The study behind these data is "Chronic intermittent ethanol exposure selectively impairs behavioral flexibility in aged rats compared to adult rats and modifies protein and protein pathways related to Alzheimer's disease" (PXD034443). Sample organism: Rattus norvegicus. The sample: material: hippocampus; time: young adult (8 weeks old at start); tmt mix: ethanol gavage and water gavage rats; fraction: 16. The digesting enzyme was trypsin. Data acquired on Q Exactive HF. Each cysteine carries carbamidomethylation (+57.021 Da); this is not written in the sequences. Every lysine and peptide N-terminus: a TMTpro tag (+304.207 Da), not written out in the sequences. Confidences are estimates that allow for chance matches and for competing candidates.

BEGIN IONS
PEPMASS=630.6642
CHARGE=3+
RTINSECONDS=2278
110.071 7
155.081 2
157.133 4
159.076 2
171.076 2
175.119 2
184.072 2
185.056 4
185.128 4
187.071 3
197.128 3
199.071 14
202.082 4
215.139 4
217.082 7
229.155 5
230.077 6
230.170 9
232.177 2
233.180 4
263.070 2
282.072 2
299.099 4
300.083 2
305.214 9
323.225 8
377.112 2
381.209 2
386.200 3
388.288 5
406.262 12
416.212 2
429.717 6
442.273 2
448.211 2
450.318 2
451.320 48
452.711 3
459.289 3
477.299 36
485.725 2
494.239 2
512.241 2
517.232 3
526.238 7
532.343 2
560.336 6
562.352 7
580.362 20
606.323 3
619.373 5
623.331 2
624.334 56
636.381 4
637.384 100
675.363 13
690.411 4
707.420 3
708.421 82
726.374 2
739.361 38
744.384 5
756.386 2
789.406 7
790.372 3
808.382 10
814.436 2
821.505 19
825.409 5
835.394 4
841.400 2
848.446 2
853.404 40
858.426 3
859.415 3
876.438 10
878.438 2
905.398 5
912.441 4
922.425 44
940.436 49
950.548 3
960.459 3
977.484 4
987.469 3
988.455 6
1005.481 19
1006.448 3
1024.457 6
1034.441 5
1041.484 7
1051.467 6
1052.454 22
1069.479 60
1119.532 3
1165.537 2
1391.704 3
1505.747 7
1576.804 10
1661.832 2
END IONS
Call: TAM[Oxidation]DNSEIAGEK 99%
Modified residues: oxidation on M3; Calculated mass: 1888.9697 Da; Matched intensity: 79%; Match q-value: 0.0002; Protein match: MICOS complex subunit Mic60 (Immt, Q3KR86); Protein positions: 210-221; Neutral mass: 1888.971 Da
Matched peaks:
637.384 y3
708.421 y4
1069.479 b7
624.334 b3
940.436 b6
451.320 y1
922.425 b6-H2O
853.404 b5
739.361 b4
477.299 b2
1052.454 b7-NH3
580.362 y2
1005.481 b7-CH4SO
821.505 y5
199.071 int(SE-H2O)
675.363 b4-CH4SO
406.262 b1
876.438 b6-CH4SO
305.214 whole tag
1041.484 a7
217.082 int(SE)
562.352 y2-H2O
789.406 b5-CH4SO
230.077 int(DN)
560.336 b3-CH4SO
1051.467 b7-H2O
825.409 a5
619.373 y3-H2O
202.082 int(NS)
185.128 int(IA)
912.441 a6
157.133 int(IA-CO)
835.394 b5-H2O
690.411 y4-H2O
606.323 b3-H2O
459.289 b2-H2O
187.071 int(GE)
950.548 y6
377.112 int(M[Oxidation]DN)
1165.537 b8-NH3
263.070 int(M[Oxidation]D)
184.072 int(NS-H2O)
159.076 int(GE-CO)